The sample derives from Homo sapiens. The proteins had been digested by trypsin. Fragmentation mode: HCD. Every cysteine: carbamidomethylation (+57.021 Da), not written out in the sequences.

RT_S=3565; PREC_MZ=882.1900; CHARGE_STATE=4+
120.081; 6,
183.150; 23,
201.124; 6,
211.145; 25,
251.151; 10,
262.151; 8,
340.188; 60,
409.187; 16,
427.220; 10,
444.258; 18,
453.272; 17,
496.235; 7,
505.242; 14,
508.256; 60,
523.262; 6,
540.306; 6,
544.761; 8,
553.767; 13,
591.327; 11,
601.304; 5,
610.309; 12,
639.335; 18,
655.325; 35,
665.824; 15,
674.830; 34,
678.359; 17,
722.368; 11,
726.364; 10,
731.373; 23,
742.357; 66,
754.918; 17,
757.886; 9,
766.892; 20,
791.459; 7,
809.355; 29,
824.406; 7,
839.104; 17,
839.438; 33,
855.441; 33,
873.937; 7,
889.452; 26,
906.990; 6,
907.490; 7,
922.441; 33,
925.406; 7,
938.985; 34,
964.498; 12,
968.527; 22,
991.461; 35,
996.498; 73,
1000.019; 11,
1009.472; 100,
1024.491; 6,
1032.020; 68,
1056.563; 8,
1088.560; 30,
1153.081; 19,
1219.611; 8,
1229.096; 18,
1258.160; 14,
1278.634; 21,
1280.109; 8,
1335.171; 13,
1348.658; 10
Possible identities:
  HLGSQGGGDLSPLELADVN(+0.98)GDGLRDVLLSFVMSR: 60%
  HLGSQGGGDLSPLELADVNGDGLRDVLLSFVMSR selected as M+1: 25%
Protein match: Protein FAM234B (FAM234B, A2RU67)
What each peak is for the leading candidate: F immonium (120.081) | internal-PL-CO (183.150) | internal-LS (201.124) | internal-PL (211.145) | b2+ (251.151) | y2+ (262.151) | internal-PLE (340.188) | internal-SPLE (427.220) | internal-PLEL (453.272) | b11-H2O++ (496.235) | b11++ (505.242) | b5+ (523.262) | b12-H2O++ (544.761) | b12++ (553.767) | b13-H2O++ (601.304) | b13++ (610.309) | y5+ (639.335) | b14-H2O++ (665.824) | b14++ (674.830) | b15-H2O++ (722.368) | y6+ (726.364) | b15++ (731.373) | b16-H2O++ (757.886) | b16++ (766.892) | b9+ (809.355) | b17++ (824.406) | b18++ (873.937) | b10+ (922.441) | b11-H2O+ (991.461) | b11+ (1009.472) | b13+ (1219.611) | b25-H2O++ (1229.096) | b26-H2O++ (1278.634) | b27-H2O++ (1335.171) | b14+ (1348.658)